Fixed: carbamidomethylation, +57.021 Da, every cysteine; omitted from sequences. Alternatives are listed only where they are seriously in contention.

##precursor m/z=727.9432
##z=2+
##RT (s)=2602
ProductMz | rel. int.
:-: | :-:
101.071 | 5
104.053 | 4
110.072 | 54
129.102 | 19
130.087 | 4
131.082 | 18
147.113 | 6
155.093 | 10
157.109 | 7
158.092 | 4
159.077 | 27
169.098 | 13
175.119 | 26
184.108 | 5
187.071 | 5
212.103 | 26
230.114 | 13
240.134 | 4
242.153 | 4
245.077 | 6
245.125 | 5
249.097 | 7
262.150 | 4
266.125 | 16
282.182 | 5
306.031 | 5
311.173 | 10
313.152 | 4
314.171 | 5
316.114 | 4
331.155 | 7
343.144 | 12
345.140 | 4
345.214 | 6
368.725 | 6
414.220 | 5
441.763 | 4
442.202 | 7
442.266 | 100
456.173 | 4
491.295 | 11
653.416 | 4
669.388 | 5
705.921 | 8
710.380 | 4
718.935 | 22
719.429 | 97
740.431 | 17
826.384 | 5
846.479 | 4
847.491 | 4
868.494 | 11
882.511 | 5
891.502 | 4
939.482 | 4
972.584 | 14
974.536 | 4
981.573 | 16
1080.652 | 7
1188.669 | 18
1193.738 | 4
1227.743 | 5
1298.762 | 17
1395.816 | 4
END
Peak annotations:
| m/z | ion |
|---|---|
| 101.071 | immonium Q |
| 157.109 | y1-H2O |
| 158.092 | y1-NH3 |
| 175.119 | y1 |
| 245.125 | y2-NH3 |
| 262.150 | y2 |
| 368.725 | b8-H2O++ |
| 441.763 | b9++ |
| 491.295 | b10++ |
| 653.416 | b7 |
| 718.935 | p-H2O++ |
| 719.429 | p-NH3++ |
| 882.511 | b9 |
| 972.584 | y9 |
| 981.573 | b10 |
| 1080.652 | b11 |
| 1193.738 | b12 |
| 1227.743 | y12 |
| 1298.762 | y13 |
Top candidate: RAAAIGITQVVISR
Reliability: near certain, 99%
Modified residues: none | Molecular formula: C63H115N21O18 | Share of listed intensity explained: 34% | Backbone bonds with an ion: 9 of 13 | Protein: Sideroflexin-2 (SFXN2, Q96NB2) | Location: 219-232 | Species: Homo sapiens
Looks chimeric with: SAADELQANLPPTK/2 at m/z 727.88, with y1 147.113, b2 159.077, b3 230.114, b4 345.140, y3 345.214, y4 442.266, y7 740.431, y8 868.494

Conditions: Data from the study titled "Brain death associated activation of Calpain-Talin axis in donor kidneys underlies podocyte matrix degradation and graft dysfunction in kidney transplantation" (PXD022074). Taxonomy: Homo sapiens. Experimental condition: run type: fraction series; material: kidney cortex biopsy, pooled; fraction: gel slice 17. Digestion: trypsin. Spectrometer: Q Exactive HF.